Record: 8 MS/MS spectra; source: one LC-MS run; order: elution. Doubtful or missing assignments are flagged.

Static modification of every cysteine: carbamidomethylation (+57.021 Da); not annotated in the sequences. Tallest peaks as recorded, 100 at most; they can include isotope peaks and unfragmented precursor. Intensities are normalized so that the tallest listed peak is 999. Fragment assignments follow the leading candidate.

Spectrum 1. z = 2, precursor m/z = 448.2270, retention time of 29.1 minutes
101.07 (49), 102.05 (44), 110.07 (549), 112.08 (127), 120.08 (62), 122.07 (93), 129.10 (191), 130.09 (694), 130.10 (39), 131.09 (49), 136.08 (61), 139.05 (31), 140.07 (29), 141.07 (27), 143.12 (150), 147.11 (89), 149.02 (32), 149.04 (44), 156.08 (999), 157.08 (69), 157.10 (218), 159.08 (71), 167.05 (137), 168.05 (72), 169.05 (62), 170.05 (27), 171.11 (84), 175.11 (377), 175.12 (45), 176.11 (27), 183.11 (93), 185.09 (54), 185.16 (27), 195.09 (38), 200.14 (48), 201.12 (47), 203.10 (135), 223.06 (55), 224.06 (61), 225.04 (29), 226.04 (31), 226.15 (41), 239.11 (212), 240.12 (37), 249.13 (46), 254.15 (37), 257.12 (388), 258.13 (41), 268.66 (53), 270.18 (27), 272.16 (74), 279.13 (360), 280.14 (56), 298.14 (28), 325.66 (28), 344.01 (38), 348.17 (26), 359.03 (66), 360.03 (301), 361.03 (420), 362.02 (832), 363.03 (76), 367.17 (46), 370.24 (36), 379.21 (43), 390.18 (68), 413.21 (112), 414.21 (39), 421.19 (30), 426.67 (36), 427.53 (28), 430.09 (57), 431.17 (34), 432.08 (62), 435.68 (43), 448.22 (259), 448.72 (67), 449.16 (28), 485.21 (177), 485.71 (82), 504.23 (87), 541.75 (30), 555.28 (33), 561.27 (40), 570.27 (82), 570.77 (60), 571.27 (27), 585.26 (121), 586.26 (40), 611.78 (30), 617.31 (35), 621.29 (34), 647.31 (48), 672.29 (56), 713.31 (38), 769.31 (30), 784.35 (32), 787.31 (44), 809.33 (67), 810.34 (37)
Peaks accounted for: no ion series assigned
Rank 1: not identified
Precursor neutral mass: 894.439 Da

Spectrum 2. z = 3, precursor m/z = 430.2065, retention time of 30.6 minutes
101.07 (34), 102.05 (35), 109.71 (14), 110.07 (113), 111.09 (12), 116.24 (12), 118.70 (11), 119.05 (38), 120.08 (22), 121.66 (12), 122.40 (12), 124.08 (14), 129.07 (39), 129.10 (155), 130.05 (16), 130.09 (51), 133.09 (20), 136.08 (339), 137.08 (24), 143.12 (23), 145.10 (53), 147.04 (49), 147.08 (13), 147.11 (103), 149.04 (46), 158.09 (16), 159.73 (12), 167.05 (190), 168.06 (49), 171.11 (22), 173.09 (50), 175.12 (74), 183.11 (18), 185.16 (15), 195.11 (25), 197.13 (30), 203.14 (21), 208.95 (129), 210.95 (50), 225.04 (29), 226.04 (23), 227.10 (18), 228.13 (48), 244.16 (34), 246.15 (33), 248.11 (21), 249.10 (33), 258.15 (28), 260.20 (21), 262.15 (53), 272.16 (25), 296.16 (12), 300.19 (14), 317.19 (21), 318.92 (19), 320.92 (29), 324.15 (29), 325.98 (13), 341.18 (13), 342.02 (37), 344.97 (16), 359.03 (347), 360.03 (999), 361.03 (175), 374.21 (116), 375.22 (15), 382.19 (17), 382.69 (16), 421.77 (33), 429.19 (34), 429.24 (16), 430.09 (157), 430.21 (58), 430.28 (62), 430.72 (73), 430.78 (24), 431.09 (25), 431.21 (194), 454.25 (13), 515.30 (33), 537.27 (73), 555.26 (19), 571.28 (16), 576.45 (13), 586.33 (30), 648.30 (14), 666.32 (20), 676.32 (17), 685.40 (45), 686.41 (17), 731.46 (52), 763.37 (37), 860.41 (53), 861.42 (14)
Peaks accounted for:
- 175.12: y1 +R
- 246.15: y2 +A
- 317.19: y3 +A
- 374.21: y4 +G
- 537.27: y5 +Y
- 666.32: y6 +E
- 763.37: y7 +P
- 382.19: y7++
- 860.41: y8 +P
- 158.09: y1-NH3
- 648.30: y6-H2O
- 430.21: p+++
- 324.15: internal PPE
- 101.07: imm Q
- 102.05: imm E
- 110.07: imm H
- 136.08: imm Y
- 137.08: imm Y isotope
- 382.69: y7++ isotope
- 861.42: y8 isotope
Rank 1: YQHPPEYGAAR, 99%
Formula: C58H81N17O17
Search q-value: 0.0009
Species: Homo sapiens
Precursor neutral mass: 1287.598 Da

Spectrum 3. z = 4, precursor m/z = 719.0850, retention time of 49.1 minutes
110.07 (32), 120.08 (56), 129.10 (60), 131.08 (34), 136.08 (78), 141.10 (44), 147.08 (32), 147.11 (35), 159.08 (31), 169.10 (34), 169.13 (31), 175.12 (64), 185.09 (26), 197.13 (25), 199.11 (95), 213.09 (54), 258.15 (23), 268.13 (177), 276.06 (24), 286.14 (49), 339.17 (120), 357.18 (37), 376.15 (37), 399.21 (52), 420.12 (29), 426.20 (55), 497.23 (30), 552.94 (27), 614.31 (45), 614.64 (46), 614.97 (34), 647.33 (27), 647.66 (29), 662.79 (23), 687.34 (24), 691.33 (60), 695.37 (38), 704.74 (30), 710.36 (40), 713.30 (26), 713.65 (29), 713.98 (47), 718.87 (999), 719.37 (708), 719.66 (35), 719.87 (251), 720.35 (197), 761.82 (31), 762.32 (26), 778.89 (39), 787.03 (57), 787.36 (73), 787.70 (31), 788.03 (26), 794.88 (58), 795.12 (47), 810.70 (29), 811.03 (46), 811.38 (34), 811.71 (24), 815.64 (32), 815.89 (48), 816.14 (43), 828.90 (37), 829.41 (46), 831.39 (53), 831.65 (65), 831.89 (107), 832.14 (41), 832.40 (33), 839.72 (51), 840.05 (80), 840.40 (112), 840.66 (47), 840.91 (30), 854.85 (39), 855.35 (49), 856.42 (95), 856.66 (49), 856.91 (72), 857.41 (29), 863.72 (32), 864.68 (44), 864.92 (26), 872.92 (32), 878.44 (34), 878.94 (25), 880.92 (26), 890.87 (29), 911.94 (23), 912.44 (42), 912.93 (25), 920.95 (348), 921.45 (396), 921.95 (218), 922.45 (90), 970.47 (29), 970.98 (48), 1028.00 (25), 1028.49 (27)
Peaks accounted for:
- 175.12: y1 +R
- 399.21: y3 +SH
- 828.90: y14++
- 552.94: y14+++
- 920.95: y16++ +PS
- 614.31: y16+++
- 970.47: y17++ +V
- 647.33: y17+++
- 1028.00: y18++ +D
- 787.03: y21+++ +GSC
- 810.70: y22+++ +A
- 839.72: y23+++ +S
- 199.11: b2 +[Formyl]-VA
- 286.14: b3 +S
- 357.18: b4 +A
- 911.94: y16-H2O++
- 912.44: y16-NH3++
- 268.13: b3-H2O
- 339.17: b4-H2O
- 426.20: b5-H2O
- 497.23: b6-H2O
- 258.15: a3
- 420.12: internal GSCD
- 110.07: imm H
- 120.08: imm F
- 647.66: y17+++ isotope
- 787.36: y21+++ isotope
- 787.70: y21+++ 2nd isotope
- 788.03: y21+++ 3rd isotope
- 829.41: y14++ isotope
- 921.45: y16++ isotope
- 921.95: y16++ 2nd isotope
- 922.45: y16++ 3rd isotope
- 970.98: y17++ isotope
- 1028.49: y18++ isotope
Rank 1: [Formyl]-VASASAGSCDVPSPFNHRPGSHLDSHR, 90%
Formula: C119H181N41O41S
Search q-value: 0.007
Species: Homo sapiens
Precursor neutral mass: 2872.311 Da

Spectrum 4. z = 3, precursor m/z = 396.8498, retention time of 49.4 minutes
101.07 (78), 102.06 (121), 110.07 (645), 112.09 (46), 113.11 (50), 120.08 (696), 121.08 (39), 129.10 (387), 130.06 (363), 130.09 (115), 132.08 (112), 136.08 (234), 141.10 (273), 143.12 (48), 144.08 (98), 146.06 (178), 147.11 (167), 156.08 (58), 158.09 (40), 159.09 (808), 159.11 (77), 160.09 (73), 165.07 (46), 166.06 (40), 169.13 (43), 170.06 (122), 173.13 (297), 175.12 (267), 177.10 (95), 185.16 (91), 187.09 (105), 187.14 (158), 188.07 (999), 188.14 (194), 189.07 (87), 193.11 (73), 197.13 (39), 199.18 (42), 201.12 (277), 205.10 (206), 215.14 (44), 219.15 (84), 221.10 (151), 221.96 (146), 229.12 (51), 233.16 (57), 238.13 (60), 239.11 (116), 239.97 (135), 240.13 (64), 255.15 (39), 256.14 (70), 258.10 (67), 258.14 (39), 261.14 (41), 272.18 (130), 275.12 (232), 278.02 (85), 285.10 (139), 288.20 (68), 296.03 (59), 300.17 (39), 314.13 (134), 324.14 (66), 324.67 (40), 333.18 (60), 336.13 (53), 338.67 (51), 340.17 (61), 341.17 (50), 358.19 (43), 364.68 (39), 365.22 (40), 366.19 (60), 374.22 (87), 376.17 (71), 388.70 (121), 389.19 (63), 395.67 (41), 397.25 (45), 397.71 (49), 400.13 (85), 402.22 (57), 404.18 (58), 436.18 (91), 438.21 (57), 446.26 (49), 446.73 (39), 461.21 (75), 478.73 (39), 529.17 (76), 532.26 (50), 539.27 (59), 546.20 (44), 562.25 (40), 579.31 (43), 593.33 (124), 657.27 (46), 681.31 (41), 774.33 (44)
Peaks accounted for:
- 205.10: y1 +W
- 285.10: b2 +M[Oxidation]H
- 400.13: b3 +D
- 529.17: b4 +E
- 657.27: b5 +K
- 436.18: b7++ +VD
- 187.09: y1-H2O
- 300.17: y2-H2O
- 221.10: b2-CH4SO
- 336.13: b3-CH4SO
- 102.06: imm E
- 110.07: imm H
- 159.09: imm W
- 160.09: imm W isotope
Rank 1: M[Oxidation]HDEKVDLW, 80%
Precursor neutral mass: 1187.528 Da

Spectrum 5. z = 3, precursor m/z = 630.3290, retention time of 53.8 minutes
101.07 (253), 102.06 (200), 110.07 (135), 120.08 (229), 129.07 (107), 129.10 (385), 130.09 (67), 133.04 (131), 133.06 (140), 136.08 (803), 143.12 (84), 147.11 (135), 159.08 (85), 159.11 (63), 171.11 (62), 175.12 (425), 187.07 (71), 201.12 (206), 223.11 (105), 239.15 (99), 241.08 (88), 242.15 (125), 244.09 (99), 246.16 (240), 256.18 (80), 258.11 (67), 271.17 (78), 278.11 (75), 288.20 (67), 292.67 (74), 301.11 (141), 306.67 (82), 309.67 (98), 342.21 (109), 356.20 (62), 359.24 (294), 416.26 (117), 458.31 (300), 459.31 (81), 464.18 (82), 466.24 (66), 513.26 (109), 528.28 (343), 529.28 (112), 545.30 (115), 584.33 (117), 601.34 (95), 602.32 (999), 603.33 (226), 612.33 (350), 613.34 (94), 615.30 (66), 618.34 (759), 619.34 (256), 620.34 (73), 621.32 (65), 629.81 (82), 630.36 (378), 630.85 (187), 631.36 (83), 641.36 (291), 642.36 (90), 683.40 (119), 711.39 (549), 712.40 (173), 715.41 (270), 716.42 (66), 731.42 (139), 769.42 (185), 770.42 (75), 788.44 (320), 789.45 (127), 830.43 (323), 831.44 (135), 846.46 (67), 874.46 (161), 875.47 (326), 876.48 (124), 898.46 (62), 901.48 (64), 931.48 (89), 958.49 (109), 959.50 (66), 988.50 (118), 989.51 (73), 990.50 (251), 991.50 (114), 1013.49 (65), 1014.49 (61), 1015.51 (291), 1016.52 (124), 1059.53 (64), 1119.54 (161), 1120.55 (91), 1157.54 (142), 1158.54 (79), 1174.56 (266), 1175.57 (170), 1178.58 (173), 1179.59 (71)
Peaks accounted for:
- 175.12: y1 +R
- 288.20: y2 +I
- 416.26: y3 +Q
- 545.30: y4 +Q[Deamidated]
- 602.32: y5 +G
- 715.41: y6 +I
- 830.43: y7 +D
- 958.49: y9 +GA
- 1015.51: y10 +G
- 1178.58: y11 +Y
- 256.18: b2 +VR
- 513.26: b4 +PC
- 612.33: b5 +V
- 306.67: b5++
- 711.39: b6 +V
- 356.20: b6++
- 874.46: b7 +Y
- 931.48: b8 +G
- 466.24: b8++
- 988.50: b9 +G
- 1174.56: b11 +AD
- 271.17: y2-NH3
- 528.28: y4-NH3
- 239.15: b2-NH3
- 120.08: b2-NH3++
- 1157.54: b11-NH3
- 584.33: a5
- 683.40: a6
- 846.46: a7
- 129.07: internal GA
- 143.12: internal IG-CO
- 159.08: internal AD-CO
- 171.11: internal IG
- 187.07: internal AD
- 242.15: internal QI
- 244.09: internal GAD
- 278.11: internal YGG
- 301.11: internal GGAD
- 101.07: imm Q
- 133.04: imm C(cam)
- 136.08: imm Y
- 529.28: y4-NH3 isotope
- 603.33: y5 isotope
- 712.40: b6 isotope
- 716.42: y6 isotope
- 831.44: y7 isotope
- 959.50: y9 isotope
- 989.51: b9 isotope
- 1016.52: y10 isotope
- 1158.54: b11-NH3 isotope
- 1175.57: b11 isotope
- 1179.59: y11 isotope
Rank 1: VRPCVVYGGADIGQ[Deamidated]QIR, 80% or VRPCVVYGGADIGQQ[Deamidated]IR, 20%
The site of the modification is ambiguous.
Precursor neutral mass: 1887.965 Da

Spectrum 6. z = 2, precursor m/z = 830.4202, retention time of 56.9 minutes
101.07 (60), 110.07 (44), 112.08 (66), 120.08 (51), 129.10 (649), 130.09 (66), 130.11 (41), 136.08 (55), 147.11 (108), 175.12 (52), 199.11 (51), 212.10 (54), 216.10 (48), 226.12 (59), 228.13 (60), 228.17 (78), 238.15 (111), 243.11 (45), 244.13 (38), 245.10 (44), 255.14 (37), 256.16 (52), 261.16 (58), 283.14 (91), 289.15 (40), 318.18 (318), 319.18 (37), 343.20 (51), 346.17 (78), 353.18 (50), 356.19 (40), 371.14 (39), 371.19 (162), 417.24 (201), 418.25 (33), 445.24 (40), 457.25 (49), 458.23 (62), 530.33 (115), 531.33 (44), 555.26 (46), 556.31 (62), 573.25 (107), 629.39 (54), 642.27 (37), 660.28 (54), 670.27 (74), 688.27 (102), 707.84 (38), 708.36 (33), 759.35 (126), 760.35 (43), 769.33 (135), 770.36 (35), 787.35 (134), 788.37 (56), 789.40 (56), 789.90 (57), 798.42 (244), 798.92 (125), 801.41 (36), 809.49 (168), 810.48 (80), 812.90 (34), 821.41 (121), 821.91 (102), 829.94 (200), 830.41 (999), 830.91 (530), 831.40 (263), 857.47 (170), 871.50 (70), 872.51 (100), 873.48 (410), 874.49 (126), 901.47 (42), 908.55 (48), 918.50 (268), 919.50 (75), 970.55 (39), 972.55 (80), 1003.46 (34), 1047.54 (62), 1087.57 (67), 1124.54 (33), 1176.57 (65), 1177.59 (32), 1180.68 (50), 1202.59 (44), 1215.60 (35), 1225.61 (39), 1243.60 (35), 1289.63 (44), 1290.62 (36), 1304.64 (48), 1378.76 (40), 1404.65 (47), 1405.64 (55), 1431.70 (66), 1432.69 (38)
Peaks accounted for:
- 147.11: y1 +K
- 261.16: y2 +N
- 318.18: y3 +G
- 417.24: y4 +V
- 530.33: y5 +L
- 629.39: y6 +V
- 873.48: y8 +PM[Oxidation]
- 972.55: y9 +V
- 1087.57: y10 +D
- 1202.59: y11 +D
- 1289.63: y12 +S
- 1404.65: y13 +D
- 256.16: b2 +[Formyl]-VK
- 371.19: b3 +D
- 458.23: b4 +S
- 573.25: b5 +D
- 688.27: b6 +D
- 787.35: b7 +V
- 1243.60: b11
- 129.10: y1-H2O
- 130.09: y1-NH3
- 244.13: y2-NH3
- 809.49: y8-CH4SO
- 908.55: y9-CH4SO
- 238.15: b2-H2O
- 353.18: b3-H2O
- 670.27: b6-H2O
- 769.33: b7-H2O
- 228.17: a2
- 343.20: a3
- 660.28: a6
- 759.35: a7
- 798.42: p-CH4SO++
- 821.41: p-H2O++
- 830.41: p++
- 457.25: internal PM[Oxidation]VL
- 556.31: internal PM[Oxidation]VLV
- 130.11: y1-H2O isotope
- 319.18: y3 isotope
- 418.25: y4 isotope
- 531.33: y5 isotope
- 760.35: a7 isotope
- 798.92: p-CH4SO++ isotope
- 821.91: p-H2O++ isotope
- 830.91: p++ isotope
- 874.49: y8 isotope
- 1290.62: y12 isotope
Rank 1: [Formyl]-VKDSDDVPM[Oxidation]VLVGNK, 85%
Formula: C70H118N18O26S
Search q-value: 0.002
Precursor neutral mass: 1658.826 Da

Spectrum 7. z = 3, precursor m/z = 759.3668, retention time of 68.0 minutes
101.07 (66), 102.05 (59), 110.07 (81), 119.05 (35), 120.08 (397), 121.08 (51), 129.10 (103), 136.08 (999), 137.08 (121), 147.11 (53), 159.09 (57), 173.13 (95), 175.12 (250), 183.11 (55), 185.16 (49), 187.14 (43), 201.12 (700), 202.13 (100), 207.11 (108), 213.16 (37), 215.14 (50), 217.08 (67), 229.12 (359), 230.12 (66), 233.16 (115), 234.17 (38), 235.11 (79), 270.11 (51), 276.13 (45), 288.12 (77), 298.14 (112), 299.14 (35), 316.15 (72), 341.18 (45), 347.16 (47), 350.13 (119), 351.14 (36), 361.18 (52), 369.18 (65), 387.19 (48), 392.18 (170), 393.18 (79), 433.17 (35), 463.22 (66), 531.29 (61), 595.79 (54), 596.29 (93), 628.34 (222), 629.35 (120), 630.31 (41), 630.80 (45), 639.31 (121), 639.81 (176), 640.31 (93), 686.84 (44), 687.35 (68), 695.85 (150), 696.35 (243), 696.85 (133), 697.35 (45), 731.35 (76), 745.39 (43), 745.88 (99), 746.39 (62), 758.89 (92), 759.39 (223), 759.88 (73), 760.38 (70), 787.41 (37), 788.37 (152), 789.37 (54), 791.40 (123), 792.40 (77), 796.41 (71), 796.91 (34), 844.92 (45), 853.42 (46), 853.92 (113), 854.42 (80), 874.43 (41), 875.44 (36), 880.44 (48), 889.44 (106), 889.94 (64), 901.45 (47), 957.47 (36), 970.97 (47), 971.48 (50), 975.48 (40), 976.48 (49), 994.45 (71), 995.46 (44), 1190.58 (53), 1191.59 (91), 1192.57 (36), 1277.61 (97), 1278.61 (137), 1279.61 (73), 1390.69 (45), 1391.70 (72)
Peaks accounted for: no ion series assigned
Rank 1: unknown
Precursor neutral mass: 2275.079 Da

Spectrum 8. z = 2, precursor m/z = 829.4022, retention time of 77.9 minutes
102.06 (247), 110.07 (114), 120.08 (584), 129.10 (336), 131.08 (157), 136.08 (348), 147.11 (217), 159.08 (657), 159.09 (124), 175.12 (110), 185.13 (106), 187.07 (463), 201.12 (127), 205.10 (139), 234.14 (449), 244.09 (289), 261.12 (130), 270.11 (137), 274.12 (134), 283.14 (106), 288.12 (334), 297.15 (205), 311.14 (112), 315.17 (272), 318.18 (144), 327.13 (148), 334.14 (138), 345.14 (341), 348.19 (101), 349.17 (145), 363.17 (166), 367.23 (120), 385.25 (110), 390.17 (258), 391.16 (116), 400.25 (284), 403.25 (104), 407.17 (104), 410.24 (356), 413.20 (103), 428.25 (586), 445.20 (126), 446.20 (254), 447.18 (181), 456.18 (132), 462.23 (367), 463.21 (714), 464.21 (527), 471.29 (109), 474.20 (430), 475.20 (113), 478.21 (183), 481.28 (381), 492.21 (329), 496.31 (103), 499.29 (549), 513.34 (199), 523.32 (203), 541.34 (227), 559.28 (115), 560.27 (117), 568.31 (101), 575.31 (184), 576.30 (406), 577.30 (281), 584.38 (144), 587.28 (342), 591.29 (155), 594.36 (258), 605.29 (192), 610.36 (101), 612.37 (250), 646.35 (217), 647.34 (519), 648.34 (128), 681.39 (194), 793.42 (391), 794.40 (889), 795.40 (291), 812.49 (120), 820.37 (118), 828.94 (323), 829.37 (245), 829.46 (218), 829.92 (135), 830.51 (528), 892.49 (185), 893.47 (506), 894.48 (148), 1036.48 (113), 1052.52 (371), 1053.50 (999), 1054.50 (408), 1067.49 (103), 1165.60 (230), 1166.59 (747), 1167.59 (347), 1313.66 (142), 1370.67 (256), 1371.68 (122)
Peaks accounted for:
- 147.11: y1 +K
- 234.14: y2 +S
- 349.17: y3 +N[Deamidated]
- 463.21: y4 +N
- 576.30: y5 +I
- 647.34: y6 +A
- 794.40: y7 +F
- 893.47: y8 +V
- 1053.50: y9 +C
- 1166.59: y10 +L
- 1313.66: y11 +F
- 1370.67: y12 +G
- 159.08: b2 +TG
- 288.12: b3 +E
- 345.14: b4 +G
- 492.21: b5 +F
- 605.29: b6 +L
- 129.10: y1-H2O
- 445.20: y4-H2O
- 1036.48: y9-NH3
- 270.11: b3-H2O
- 327.13: b4-H2O
- 474.20: b5-H2O
- 587.28: b6-H2O
- 131.08: a2
- 464.21: a5
- 577.30: a6
- 185.13: internal AI
- 187.07: internal GE
- 205.10: internal GF
- 244.09: internal GEG
- 274.12: internal LC
- 318.18: internal GFL
- 334.14: internal EGF
- 391.16: internal GEGF
- 407.17: internal CVF
- 478.21: internal GFLC
- 102.06: imm E
- 120.08: imm F
- 475.20: b5-H2O isotope
- 648.34: y6 isotope
- 795.40: y7 isotope
- 894.48: y8 isotope
- 1054.50: y9 isotope
- 1167.59: y10 isotope
- 1371.68: y12 isotope
Rank 1: TGEGFLCVFAINN[Deamidated]SK, 85% or TGEGFLCVFAIN[Deamidated]NSK, 10%
The site of the modification is ambiguous.
Formula: C73H112N18O24S
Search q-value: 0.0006
Species: Homo sapiens
Precursor neutral mass: 1656.790 Da

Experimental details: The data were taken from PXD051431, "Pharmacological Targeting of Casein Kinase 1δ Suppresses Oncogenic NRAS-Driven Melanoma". Organism of origin: Homo sapiens. The study asks how oncogenic NRAS Q61 mutants are stabilised in melanoma and identifies CK1δ and the deubiquitinase USP46 as regulators. Tandem affinity purification coupled to mass spectrometry was used to find interactors of FLAG-S-tagged NRAS Q61R and USP46, compared with an empty vector control, in melanoma cells. Sample details: material: cells; treatment: bait: FLAG-S-USP46; extract: tandem affinity purification (anti-FLAG then S-protein). Enzymatic digestion was performed using trypsin. Acquired on Q Exactive with HCD.